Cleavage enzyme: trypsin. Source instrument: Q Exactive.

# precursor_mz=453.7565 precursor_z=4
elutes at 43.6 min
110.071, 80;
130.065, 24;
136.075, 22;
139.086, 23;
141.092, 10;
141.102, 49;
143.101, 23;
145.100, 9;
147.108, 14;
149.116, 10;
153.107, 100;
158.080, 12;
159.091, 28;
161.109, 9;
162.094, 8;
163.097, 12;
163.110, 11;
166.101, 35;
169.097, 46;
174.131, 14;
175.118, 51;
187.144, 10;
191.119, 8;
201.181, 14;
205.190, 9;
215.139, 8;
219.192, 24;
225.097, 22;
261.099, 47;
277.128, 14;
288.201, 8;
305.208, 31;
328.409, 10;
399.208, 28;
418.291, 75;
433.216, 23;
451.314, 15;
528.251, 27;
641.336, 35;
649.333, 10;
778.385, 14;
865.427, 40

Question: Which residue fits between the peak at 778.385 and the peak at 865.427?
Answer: Spacing 87.042 -> serine (S), residue mass 87.032.

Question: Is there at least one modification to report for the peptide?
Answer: Yes, it is modified: an iTRAQ 8-plex tag on the N-terminus.

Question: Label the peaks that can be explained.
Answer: y1 +R 175.12 | y3 +SH 399.21 | y4 +E 528.25 | y5 +L 641.34 | y6 +H 778.39 | y7 +S 865.43 | y7(2+) 433.22 | y11(2+) 649.33 | b1 +(itraq8)-L 418.29 | immonium H 110.07

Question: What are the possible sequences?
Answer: (itraq8)-LPAFTLSHLESHR (confidence 99%)

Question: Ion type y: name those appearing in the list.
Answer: y1, y3, y4, y5, y6, y7 and y11.

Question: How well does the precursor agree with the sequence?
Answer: Theoretical m/z = 453.7572, thus error = -1.5 ppm.